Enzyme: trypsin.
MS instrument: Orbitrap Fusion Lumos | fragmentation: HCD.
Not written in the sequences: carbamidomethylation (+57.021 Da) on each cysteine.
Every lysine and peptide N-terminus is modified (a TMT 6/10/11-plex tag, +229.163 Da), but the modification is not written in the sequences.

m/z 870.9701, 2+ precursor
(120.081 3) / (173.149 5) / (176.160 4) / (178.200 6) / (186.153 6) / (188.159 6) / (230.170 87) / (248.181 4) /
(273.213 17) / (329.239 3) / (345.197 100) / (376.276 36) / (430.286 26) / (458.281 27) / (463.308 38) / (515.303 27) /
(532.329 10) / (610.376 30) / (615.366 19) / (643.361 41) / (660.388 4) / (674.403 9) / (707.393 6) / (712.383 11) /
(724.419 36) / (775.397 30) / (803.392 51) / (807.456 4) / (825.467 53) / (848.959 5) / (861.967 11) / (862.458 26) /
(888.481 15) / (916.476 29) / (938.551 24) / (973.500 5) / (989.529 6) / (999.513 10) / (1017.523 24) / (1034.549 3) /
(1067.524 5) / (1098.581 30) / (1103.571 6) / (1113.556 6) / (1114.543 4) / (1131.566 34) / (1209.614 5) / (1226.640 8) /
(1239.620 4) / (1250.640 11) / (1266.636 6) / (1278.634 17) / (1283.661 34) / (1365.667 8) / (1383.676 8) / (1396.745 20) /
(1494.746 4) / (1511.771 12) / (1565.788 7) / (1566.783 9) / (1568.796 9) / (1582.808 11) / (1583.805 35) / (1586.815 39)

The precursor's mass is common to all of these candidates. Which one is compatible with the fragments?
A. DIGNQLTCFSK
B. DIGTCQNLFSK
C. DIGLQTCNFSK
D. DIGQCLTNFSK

D, DIGQCLTNFSK. Totals of matched b and y ions: 12 for A, 12 for B, 15 for C and 20 for D.

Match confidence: high, 99%
Marked peaks: imm F at 120.081; whole tag at 230.170; b1 at 345.197; y1 at 376.276; a2 at 430.286; b2 at 458.281; y2 at 463.308; b3 at 515.303; y3 at 610.376; a4 at 615.366; b4 at 643.361; y4-17 at 707.393; y4 at 724.419; a5 at 775.397; b5 at 803.392; y5-18 at 807.456; y5 at 825.467; parent-18^2 at 861.967; parent-17^2 at 862.458; a6 at 888.481; b6 at 916.476; y6 at 938.551; a7 at 989.529; b7-18 at 999.513; b7 at 1017.523; y7 at 1098.581; a8 at 1103.571; b8-18 at 1113.556; b8-17 at 1114.543; b8 at 1131.566; y8-17 at 1209.614; y8 at 1226.640; a9 at 1250.640; y9-17 at 1266.636; b9 at 1278.634; y9 at 1283.661; b10 at 1365.667; y10 at 1396.745